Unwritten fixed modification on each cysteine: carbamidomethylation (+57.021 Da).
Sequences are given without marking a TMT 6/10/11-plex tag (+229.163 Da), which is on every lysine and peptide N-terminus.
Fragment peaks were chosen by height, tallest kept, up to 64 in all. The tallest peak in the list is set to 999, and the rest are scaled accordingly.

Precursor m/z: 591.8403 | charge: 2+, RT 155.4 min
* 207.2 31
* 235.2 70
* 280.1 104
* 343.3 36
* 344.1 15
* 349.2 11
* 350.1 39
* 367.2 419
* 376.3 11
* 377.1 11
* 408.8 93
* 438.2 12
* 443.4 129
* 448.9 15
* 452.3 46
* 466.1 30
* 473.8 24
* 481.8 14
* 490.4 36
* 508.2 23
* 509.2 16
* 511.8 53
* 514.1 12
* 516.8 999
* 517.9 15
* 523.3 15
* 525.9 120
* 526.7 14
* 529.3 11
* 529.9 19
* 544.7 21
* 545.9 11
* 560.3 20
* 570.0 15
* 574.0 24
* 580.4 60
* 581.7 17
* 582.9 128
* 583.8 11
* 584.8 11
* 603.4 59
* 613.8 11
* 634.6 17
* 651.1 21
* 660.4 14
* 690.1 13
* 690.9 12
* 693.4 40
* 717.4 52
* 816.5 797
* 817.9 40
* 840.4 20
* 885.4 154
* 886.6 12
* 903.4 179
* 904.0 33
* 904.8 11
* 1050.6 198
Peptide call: IFLGGVSFN
Confidence: almost certain
PTMs: only the fixed ones
Chemical formula: C54[13C]4H88N11[15N]O14
Monoisotopic mass: 1181.6647 Da
Explained intensity: 51%
Taxon: Paratrimastix pyriformis
Cleavage: one end was not made by the enzyme
Residues whose order the peaks leave open: none
Fragment annotation: 280.1 -> y2, 343.3 -> b1, 350.1 -> y3-NH3, 367.2 -> y3, 490.4 -> b2, 582.9 -> prec-H2O++, 603.4 -> b3, 693.4 -> y7, 717.4 -> b5, 816.5 -> b6, 840.4 -> y8, 885.4 -> b7-H2O, 886.6 -> b7-H2O isotope, 903.4 -> b7, 1050.6 -> b8

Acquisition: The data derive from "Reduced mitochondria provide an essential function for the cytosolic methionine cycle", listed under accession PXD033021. Sample species: Paratrimastix pyriformis. The protein sample was treated with trypsin for digestion. Setup: Orbitrap Fusion, CID. Fragment masses are of low resolution, good to about 0.5 m/z.